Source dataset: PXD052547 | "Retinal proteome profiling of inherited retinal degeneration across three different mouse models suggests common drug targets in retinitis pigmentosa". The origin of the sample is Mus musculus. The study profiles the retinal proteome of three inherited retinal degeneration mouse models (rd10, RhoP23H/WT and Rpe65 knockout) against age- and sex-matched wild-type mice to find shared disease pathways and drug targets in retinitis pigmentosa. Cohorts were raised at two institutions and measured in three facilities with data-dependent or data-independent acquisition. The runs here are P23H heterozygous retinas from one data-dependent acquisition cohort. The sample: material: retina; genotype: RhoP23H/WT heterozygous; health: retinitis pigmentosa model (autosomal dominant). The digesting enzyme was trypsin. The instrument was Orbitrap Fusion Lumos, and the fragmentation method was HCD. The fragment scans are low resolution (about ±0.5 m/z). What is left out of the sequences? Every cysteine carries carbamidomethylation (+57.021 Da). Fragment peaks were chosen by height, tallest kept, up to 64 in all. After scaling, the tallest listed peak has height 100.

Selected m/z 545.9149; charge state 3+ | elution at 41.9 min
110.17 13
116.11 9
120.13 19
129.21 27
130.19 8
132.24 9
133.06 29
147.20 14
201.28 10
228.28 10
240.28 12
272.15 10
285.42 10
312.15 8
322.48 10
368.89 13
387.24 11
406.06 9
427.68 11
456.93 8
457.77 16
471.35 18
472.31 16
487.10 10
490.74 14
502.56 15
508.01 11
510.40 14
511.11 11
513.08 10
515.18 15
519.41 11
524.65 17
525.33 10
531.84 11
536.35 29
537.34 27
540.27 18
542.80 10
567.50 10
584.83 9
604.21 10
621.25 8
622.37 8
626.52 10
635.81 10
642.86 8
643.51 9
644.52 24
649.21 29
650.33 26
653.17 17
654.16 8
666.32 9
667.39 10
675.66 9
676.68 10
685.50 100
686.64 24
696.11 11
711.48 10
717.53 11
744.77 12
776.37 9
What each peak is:
mz,ion
132.24,y1
129.21,b2++
515.18,b4
717.53,b11++ or y6
110.17,imm H
120.13,imm F
Candidate peptides:
1. KQEEQM[Oxidation]ETEHFAL	confident, 99%
Mods: oxidation on M6
Molecular formula: C69H106N18O26S
Theoretical neutral mass: 1634.7246 Da
Bond coverage: 3 of 12
Protein match: PC4 and SFRS1-interacting protein (Psip1, A2BI12)
Residues: 315-327
Species: Mus musculus
Order not fixed by the main ion series: K1-Q2, Q5-A12